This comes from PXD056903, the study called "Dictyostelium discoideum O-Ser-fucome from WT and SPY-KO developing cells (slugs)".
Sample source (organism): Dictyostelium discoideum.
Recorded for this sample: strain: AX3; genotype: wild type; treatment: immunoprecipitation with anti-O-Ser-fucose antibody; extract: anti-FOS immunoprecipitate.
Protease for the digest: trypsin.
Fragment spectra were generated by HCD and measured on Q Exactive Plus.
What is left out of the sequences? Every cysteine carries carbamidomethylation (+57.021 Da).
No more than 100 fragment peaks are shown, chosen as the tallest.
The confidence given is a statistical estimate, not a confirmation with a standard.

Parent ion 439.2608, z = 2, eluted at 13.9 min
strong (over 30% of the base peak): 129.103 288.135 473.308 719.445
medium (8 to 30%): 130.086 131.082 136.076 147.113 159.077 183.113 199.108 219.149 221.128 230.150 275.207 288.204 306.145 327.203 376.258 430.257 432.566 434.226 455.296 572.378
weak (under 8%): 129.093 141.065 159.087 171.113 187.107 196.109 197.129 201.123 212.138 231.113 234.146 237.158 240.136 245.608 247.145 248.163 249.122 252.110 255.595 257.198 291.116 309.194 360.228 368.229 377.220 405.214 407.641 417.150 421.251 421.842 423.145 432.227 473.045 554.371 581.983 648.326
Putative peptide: GTFVPTKK
Est. probability: 99%
Molecular formula: C41H68N10O11 | Monoisotopic mass: 876.5069 Da | Error: +0.2 ppm | Intensity explained: 82% | Species: Dictyostelium discoideum | Residues the ladder does not order: G1-T2
Explained peaks: y_4 (473.308) | y_1-H2O (129.103) | b_3-H2O (288.135) | y_6 (719.445) | internal-FV-CO (219.149) | internal-PTK (327.203) | y_5 (572.378) | a_2 (131.082) | y_2 (275.207) | b_2 (159.077) | precursor-H2O 2+ (430.257) | y_1 (147.113) | internal-TK (230.150) | y_4-H2O (455.296) | b_3 (306.145) | y_3 (376.258) | y_1-NH3 (130.086) | internal-TF-CO (221.128) | internal-PT (199.108) | y_6 2+ (360.228) | internal-PT-CO (171.113) | a_4 (377.220) | b_2-H2O (141.065) | y_2-H2O (257.198) | internal-VP (197.129) | internal-FV (247.145) | internal-TK-H2O (212.138) | y_5-H2O (554.371) | internal-TF-H2O (231.113) | internal-TF (249.122) | b_4 (405.214) | y_4 2+ (237.158) | internal-PTK-H2O (309.194)